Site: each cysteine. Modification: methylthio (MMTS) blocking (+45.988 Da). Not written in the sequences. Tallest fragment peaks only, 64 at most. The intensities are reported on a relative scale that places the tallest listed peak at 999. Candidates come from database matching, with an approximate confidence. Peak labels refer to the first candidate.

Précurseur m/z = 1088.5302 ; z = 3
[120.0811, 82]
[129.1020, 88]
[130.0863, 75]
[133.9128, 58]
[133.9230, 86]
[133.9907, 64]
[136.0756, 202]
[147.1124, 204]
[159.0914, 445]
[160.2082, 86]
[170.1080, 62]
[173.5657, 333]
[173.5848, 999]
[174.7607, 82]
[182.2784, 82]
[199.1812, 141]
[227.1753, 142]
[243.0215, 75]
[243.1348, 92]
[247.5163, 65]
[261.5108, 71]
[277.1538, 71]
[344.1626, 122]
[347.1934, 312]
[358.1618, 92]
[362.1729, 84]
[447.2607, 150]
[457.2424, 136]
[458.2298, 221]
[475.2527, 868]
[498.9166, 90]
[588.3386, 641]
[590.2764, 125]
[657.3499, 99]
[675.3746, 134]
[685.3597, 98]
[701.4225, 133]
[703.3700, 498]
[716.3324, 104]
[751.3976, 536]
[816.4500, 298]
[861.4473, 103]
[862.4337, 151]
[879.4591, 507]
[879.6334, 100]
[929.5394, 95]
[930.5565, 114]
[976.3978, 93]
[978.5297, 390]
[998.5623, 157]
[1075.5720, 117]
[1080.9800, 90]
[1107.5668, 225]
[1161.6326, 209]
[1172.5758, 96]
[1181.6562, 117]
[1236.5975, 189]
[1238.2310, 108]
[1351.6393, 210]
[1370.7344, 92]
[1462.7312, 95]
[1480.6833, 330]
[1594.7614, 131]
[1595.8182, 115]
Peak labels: y1 +K at 147.1124 | y3 +AE at 347.1934 | y4 +Q at 475.2527 | y5 +I at 588.3386 | y6 +Y at 751.3976 | y7 +Q at 879.4591 | y8 +V at 978.5297 | y9 +E at 1107.5668 | y10 +E at 1236.5975 | y11 +D at 1351.6393 | y12 +E at 1480.6833 | b2 +IL at 227.1753 | b6 at 703.3700 | b7 +I at 816.4500 | b8 +L at 929.5394 | y1-H2O at 129.1020 | y1-NH3 at 130.0863 | y4-H2O at 457.2424 | y4-NH3 at 458.2298 | y7-H2O at 861.4473 | y7-NH3 at 862.4337 | b6-H2O at 685.3597 | b9-H2O at 998.5623 | b10-H2O at 1161.6326 | a2 at 199.1812 | a6 at 675.3746 | internal LE at 243.1348 | internal YI at 277.1538 | internal PTY-H2O at 344.1626 | internal LED at 358.1618 | internal PTY at 362.1729 | imm Y at 136.0756 | imm W at 159.0914
Sequence: ILDPTYILSYMSSWLEDEEVQYIQAEK
Match confidence: 0.99
Modifications: none
Calculated monoisotopic mass: 3262.5632 Da
Precursor mass error: +1.7 ppm
Cleavages seen: 15 of 26
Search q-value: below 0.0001
Protein match: Antiviral innate immune response receptor RIG-I (Rigi, Q6Q899)

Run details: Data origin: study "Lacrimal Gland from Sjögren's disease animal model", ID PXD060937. The biological source of the sample is Mus musculus. Sample conditions: material: lacrimal gland; strain: NOR/LtJ (NOD-derived); health: Sjögren's disease model (dry eye); time: 38 weeks of age; extract: urea lysate, S-Trap tryptic digest. The protease used was trypsin. The mass spectrometer used was Orbitrap Fusion ETD, with HCD as the fragmentation method.